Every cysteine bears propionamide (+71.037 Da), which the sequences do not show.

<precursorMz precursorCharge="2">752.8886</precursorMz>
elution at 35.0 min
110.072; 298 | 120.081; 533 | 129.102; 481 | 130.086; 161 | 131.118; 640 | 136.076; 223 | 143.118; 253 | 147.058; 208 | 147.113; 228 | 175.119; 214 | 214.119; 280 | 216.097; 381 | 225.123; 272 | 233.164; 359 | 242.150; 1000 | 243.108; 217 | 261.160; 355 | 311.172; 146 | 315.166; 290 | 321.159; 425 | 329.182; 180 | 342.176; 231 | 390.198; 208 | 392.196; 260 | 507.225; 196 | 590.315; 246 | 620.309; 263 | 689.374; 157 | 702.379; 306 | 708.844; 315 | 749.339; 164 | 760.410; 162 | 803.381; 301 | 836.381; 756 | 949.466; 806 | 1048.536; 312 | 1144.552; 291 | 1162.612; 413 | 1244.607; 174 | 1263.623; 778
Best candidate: LQSQVISELDACK
Confidence in the match: 99%
Alternatives: none in contention
Calculated monoisotopic mass: 1503.7603 Da
Matched intensity: 51%
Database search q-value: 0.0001
Protein match: EMILIN-2 (EMILIN2, Q9BXX0)
Position in protein: 677-689
Matched peaks: 147.11 y_1 | 321.16 y_2 | 392.20 y_3 | 507.23 y_4 | 620.31 y_5 | 836.38 y_7 | 949.47 y_8 | 1048.54 y_9 | 1263.62 y_11 | 242.15 b_2 | 329.18 b_3 | 129.10 y_1-H2O | 130.09 y_1-NH3 | 225.12 b_2-NH3 | 311.17 b_3-H2O | 216.10 QS internal | 315.17 SQV internal

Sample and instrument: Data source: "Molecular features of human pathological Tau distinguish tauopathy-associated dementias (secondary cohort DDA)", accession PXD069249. The sample was obtained from Homo sapiens. Sample details: material: brain tissue, Brodmann area 39; extract: sarkosyl-insoluble fraction; clinical group: progressive supranuclear palsy. Proteolysis was carried out with trypsin. Which instrument and fragmentation? Q Exactive HF and HCD.